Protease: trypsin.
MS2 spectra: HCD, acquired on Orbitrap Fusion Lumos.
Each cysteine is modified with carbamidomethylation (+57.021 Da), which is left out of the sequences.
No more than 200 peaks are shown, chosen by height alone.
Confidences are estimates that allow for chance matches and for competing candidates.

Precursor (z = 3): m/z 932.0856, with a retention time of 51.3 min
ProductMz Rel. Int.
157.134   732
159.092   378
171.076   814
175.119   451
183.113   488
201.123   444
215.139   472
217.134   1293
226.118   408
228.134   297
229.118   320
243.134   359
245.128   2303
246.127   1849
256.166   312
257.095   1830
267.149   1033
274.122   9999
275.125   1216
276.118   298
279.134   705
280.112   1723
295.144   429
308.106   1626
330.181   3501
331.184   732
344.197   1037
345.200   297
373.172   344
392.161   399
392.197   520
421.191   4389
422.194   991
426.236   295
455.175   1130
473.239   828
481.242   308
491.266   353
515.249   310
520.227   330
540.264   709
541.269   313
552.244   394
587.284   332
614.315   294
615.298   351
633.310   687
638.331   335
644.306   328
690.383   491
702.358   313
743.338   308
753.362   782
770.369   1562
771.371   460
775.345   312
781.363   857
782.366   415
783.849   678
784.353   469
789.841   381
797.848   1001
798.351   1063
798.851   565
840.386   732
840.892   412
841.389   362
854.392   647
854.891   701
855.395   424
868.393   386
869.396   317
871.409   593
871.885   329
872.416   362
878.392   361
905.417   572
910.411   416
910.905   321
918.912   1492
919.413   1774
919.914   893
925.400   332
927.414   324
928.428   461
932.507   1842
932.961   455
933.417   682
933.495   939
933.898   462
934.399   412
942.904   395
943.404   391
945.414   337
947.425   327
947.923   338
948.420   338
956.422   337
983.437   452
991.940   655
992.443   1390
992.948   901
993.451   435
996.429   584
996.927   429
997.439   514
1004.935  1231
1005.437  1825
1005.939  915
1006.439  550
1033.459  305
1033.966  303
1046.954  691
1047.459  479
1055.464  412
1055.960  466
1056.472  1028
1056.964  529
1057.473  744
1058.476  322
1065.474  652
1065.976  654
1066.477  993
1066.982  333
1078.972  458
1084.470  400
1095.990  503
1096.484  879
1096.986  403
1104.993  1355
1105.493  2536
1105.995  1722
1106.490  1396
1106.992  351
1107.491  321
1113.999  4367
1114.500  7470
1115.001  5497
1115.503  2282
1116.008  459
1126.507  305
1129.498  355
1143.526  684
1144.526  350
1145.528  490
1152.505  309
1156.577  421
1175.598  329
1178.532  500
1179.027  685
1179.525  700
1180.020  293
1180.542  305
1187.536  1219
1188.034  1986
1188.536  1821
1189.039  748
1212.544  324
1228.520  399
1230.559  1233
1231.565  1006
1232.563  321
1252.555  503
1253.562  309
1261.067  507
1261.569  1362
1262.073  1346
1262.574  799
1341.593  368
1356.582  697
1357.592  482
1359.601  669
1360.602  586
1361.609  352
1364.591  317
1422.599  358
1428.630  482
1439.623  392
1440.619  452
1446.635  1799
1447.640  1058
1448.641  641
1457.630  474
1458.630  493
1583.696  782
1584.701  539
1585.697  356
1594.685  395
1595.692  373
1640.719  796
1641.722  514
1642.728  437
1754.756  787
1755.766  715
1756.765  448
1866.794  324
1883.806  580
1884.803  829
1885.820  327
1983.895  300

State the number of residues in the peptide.
Peptide length = 25 residues.

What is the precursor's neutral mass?
The calculation (m/z − 1.00728) × 3 returns 2793.235 Da.

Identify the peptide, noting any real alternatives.
- LCFFPFVENGHSESSGQTHLEGDTV | 99%

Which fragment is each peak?
274.122 b2; 1114.500 y21^2+ iso1; 1115.001 y21^2+ iso2; 421.191 b3; 1113.999 y21^2+; 1105.493 y21-NH3^2+; 245.128 internal FP; 1115.503 y21^2+ iso3; 1188.034 y22^2+ iso1; 246.127 a2; 1188.536 y22^2+ iso2; 1446.635 y14; 280.112 internal CF-CO; 1105.995 y21-NH3^2+ iso1; 308.106 internal CF; 770.369 y7; 1106.490 y21-NH3^2+ iso2; 992.443 y19^2+ iso1; 1261.569 y23^2+ iso1; 1104.993 y21-H2O^2+; 1262.073 y23^2+ iso2; 217.134 internal FP-CO; 1230.559 y12; 1187.536 y22^2+; 275.125 b2 iso1; 455.175 internal CFF; 1447.640 y14 iso1; 344.197 internal PFV; 267.149 internal FF-CO; 1056.472 y20-H2O^2+; 1231.565 y12 iso1; 1066.477 y20^2+ iso2; 422.194 b3 iso1; 992.948 y19^2+ iso2; 1884.803 y18 iso1; 473.239 internal PFVE; 1262.574 y23^2+ iso3; 1640.719 y16; 1754.756 y17; 1583.696 y15; 1189.039 y22^2+ iso3; 1755.766 y17 iso1; 1179.525 y22-H2O^2+ iso2; 633.310 y6; 1179.027 y22-H2O^2+ iso1; 1143.526 y11; 1359.601 y13; 991.940 y19^2+; 1065.976 y20^2+ iso1; 1065.474 y20^2+; 1448.641 y14 iso2; 871.409 y8; 1360.602 y13 iso1; 1883.806 y18; 1584.701 y15 iso1; 392.197 internal FFP; 1641.722 y16 iso1; 1261.067 y23^2+; 1252.555 y23-NH3^2+; 1178.532 y22-H2O^2+; 1145.528 y11 iso2; 1428.630 y14-H2O; 215.139 internal LE-CO; 933.898 y18-NH3^2+; 771.371 y7 iso1; 1756.765 y17 iso2; 201.123 y2-H2O; 1642.728 y16 iso2; 993.451 y19^2+ iso3; 295.144 internal FF; 934.399 y18-NH3^2+ iso1; 1341.593 y13-H2O; 872.416 y8 iso1; 243.134 internal LE; 1585.697 y15 iso2; 1129.498 b20-NH3^2+; 491.266 internal FPFV; 1361.609 y13 iso2; 615.298 y6-H2O; 1106.992 y21-NH3^2+ iso3; 1144.526 y11 iso1; 373.172 y4-H2O; 1066.982 y20^2+ iso3; 587.284 internal PFVEN; 520.227 y5; 644.306 internal PFVENG; 1885.820 y18 iso2; 1212.544 y12-H2O; 1232.563 y12 iso2; 229.118 internal VE; 481.242 internal THLE; 1126.507 y11-NH3; 345.200 internal PFV iso1; 1180.020 y22-H2O^2+ iso3